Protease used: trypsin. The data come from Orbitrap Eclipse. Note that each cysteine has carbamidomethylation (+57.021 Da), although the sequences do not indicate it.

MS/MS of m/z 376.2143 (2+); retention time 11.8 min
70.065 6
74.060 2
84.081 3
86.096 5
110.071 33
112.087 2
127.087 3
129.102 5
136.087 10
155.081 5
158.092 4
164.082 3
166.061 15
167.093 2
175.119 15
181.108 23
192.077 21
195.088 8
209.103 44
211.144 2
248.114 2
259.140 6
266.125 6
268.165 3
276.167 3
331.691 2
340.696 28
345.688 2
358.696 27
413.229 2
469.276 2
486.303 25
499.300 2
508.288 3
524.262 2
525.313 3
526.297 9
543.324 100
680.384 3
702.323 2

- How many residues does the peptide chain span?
  7 residues.

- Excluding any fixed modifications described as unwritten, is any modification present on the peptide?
  No modifications to list.

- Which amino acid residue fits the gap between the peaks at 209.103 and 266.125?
  They sit 57.022 apart, and that matches glycine (G) (residue mass 57.021).

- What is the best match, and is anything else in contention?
  AHGPLTR, almost certain

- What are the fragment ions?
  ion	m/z
y5	543.324
b2	209.103
imm. H	110.071
y6++	340.696
y4	486.303
a2	181.108
y1	175.119
y5-NH3	526.297
int. HG	195.088
imm. P	70.065
b3	266.125
y2-NH3	259.140
int. GP	155.081
imm. L/I	86.096
y1-NH3	158.092
int. GP-CO	127.087
int. GPL	268.165
y2	276.167
y5-H2O	525.313
y6	680.384
y4-NH3	469.276
y6-H2O++	331.691
imm. R-NH3	112.087
int. HG-CO	167.093
imm. T	74.060
b3-H2O	248.114
int. PL	211.144